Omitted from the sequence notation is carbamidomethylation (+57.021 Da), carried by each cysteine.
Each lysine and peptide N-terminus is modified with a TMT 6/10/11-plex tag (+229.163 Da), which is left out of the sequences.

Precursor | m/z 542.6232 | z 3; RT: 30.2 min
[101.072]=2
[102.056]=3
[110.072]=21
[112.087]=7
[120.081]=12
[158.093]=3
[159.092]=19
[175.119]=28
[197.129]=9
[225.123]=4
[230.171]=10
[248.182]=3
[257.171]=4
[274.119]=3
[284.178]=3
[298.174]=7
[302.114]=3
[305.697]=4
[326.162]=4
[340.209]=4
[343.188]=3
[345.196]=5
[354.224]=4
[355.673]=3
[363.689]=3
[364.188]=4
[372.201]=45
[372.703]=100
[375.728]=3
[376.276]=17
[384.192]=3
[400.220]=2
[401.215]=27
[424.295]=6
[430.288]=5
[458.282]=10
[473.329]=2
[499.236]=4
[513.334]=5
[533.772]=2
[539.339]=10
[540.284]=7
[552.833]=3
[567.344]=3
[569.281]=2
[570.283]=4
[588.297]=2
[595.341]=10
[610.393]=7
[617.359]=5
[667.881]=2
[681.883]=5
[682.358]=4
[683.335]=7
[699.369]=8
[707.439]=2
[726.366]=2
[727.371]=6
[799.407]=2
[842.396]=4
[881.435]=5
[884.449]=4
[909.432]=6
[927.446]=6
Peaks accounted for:
y1 +K 376.276
y2 +Y 539.339
y3 +C 699.369
y5 +GQ 884.449
b1 +D 345.196
b2 +I 458.282
b3 +H 595.341
b3++ 298.174
b5++ +FG 400.220
a2 430.288
a3 567.344
immonium Q 101.072
immonium H 110.072
immonium F 120.081
tag ion 230.171
What it could be:
  DIHFGQCYK	99%
Elemental formula: C68[13C]8H114N16[15N]2O19S
Calculated mass: 1624.8437 Da
Mass error: +2.5 ppm
Share of listed intensity explained: 24%
Backbone bonds with an ion: 8 of 8
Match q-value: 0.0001
Protein match: F-box and leucine-rich repeat protein 17 (Fbxl17, A0ABK0KYW3)
Residues: 463-471

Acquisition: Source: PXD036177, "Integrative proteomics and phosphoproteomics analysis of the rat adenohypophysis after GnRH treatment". Species sampled: Rattus norvegicus. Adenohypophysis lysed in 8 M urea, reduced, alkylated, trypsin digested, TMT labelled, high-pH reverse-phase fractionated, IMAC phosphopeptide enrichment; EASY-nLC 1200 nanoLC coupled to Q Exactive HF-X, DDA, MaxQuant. Recorded for this sample: material: adenohypophysis; multiplexed conditions: negative control and GnRH (gonadorelin) treated. Protease for the digest: trypsin. Dissociation method: HCD.